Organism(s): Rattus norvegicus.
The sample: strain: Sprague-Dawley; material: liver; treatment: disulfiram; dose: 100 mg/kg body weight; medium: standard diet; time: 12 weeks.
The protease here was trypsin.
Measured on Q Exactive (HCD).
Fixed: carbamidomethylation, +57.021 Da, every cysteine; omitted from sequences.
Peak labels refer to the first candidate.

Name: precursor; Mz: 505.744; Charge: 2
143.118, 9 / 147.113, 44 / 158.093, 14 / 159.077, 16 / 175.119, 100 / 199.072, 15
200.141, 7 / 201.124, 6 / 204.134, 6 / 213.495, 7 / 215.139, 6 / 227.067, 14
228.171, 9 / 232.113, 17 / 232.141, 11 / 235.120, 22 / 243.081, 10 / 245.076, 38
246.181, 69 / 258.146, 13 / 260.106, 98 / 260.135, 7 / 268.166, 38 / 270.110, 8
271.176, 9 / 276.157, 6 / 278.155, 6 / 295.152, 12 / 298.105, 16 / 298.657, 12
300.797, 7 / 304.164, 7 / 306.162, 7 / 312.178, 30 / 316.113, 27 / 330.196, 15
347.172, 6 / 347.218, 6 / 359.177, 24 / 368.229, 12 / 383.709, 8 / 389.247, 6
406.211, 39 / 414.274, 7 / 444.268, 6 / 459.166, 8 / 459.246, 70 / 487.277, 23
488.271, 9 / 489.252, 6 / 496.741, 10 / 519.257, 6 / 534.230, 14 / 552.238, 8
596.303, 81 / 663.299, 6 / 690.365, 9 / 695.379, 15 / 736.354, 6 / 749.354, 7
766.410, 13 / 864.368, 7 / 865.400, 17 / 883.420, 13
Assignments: 175.119 -> y1 +R, 312.178 -> y2 +H, 459.246 -> y3 +F, 596.303 -> y4 +H, 298.657 -> y4^2, 695.379 -> y5 +V, 766.410 -> y6 +A, 383.709 -> y6^2, 245.076 -> b2 +ED, 316.113 -> b3 +A, 552.238 -> b5 +VH, 158.093 -> y1-NH3, 295.152 -> y2-NH3, 227.067 -> b2-H2O, 298.105 -> b3-H2O, 534.230 -> b5-H2O, 496.741 -> precursor-H2O^2
Peptide: EDAVHFHR
Estimated probability: 0.99
Next best: none
PTMs: none
Elemental formula: C44H63N15O13
Monoisotopic mass: 1009.4730 Da
Matched intensity: 41%
Backbone bonds with an ion: 6 of 7
Protein match: Oxygen-dependent coproporphyrinogen-III oxidase, mitochondrial (Cpox, Q3B7D0)
Position in protein: 280-287
Protein's organism: Rattus norvegicus
Measured neutral mass: 1009.473 Da